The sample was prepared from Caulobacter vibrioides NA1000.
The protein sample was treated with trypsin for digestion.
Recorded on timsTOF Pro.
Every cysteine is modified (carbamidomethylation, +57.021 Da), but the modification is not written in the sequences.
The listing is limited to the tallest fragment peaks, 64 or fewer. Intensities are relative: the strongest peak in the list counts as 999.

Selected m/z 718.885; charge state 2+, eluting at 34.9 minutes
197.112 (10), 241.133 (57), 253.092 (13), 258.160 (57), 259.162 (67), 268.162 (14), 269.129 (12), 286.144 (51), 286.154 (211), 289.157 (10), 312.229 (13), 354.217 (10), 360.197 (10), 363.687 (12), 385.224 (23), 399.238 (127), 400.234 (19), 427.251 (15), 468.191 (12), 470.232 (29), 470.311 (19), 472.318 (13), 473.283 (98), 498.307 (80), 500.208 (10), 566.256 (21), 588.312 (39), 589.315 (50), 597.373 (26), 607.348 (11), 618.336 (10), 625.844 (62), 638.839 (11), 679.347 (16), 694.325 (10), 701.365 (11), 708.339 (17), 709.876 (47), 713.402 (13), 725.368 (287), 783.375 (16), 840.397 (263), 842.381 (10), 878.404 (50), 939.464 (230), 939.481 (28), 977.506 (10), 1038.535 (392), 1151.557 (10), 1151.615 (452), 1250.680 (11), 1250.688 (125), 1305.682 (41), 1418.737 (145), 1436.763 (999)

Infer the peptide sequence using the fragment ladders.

Precursor (2+) at m/z 718.885: neutral mass 1435.755 Da.

y series (read from the C-terminus; start 19.018, water plus a proton):
y? 360.197: +341.179 = a gap of unknown composition
y? 473.283: +113.086 = L/I
y? 588.312: +115.029 = D
y? 725.368: +137.056 = H
y? 840.397: +115.029 = D
y? 939.464: +99.067 = V
y? 1038.535: +99.071 = V
y? 1151.615: +113.080 = L/I
y? 1250.688: +99.073 = V
Mass difference, last y ion to MH+: 186.07 = W

Series: b; read from: N-terminus; start: a proton (1.007):
b2 286.154: +285.147 = possibly E + R, or V + W
b3 399.238: +113.084 = L/I
b4 498.307: +99.069 = V
b5 597.373: +99.066 = V

So far the sequence reads WVLVVDHDL[341.179 Da], with masses in place of the unread parts. L = Leu or Ile.

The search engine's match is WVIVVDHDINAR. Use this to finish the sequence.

The gap of 341.179 is NAR, calculated 341.181.
The peptide's calculated mass is 1435.757 Da.

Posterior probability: 0.99
Fragment annotation: 360.197: y3 +NAR, 473.283: y4 +I, 588.312: y5 +D, 725.368: y6 +H, 840.397: y7 +D, 939.464: y8 +V, 470.232: y8^2, 1038.535: y9 +V, 1151.615: y10 +I, 1250.688: y11 +V, 625.844: y11^2, 286.154: b2 +WV, 399.238: b3 +I, 498.307: b4 +V, 597.373: b5 +V, 708.339: y6-NH3, 258.160: a2, 470.311: a4, 709.876: precursor-H2O^2, 1436.763: precursor, 253.092: internal-DH, 312.229: internal-VIV, 427.251: internal-IVVD